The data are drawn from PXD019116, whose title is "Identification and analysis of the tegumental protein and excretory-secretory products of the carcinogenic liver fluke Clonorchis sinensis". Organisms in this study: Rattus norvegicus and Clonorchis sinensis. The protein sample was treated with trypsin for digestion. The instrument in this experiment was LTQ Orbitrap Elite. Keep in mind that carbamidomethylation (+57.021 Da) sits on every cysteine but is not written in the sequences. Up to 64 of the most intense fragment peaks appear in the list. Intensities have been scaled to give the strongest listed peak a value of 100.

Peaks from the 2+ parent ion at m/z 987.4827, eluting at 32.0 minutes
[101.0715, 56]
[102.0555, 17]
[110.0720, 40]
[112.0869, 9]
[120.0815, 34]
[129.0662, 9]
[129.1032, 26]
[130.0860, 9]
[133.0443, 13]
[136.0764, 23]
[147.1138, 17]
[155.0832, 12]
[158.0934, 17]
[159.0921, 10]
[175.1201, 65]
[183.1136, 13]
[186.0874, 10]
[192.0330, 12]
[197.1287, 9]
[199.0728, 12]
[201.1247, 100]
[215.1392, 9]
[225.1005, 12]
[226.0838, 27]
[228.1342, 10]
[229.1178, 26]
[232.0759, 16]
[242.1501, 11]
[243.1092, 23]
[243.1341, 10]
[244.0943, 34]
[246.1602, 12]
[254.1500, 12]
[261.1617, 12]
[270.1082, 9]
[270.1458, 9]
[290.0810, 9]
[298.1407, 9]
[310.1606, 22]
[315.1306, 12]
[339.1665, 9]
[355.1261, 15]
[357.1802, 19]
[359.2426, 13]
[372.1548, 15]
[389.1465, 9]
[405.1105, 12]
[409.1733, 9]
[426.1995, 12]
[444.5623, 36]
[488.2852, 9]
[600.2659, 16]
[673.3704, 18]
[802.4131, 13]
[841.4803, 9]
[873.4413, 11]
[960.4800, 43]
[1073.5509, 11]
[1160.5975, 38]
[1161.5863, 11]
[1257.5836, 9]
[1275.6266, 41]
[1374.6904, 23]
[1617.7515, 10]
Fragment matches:
101.0715 → immonium Q
102.0555 → immonium E
112.0869 → immonium R-NH3
158.0934 → y1-NH3
175.1201 → y1
186.0874 → int. NA
201.1247 → a2
215.1392 → int. EL-CO
226.0838 → int. NE-H2O
229.1178 → b2
242.1501 → int. LQ
243.1092 → int. QN
243.1341 → int. EL
244.0943 → int. NE
246.1602 → y2
315.1306 → int. AEN
339.1665 → b3-H2O
357.1802 → b3
359.2426 → y3
372.1548 → int. QNE
488.2852 → y4
600.2659 → b5
673.3704 → y6
802.4131 → y7
873.4413 → y8
960.4800 → y9
1073.5509 → y10
1160.5975 → y11
1275.6266 → y12
1374.6904 → y13
1617.7515 → y15
Proposed peptide: DLQNEVDSLSAENAELAR
Estimated confidence: 0.99
Not ruled out: -
Theoretical neutral mass: 1972.9338 Da; Error: +8.6 ppm; Explained intensity: 60%; Neutral mass: 1972.951 Da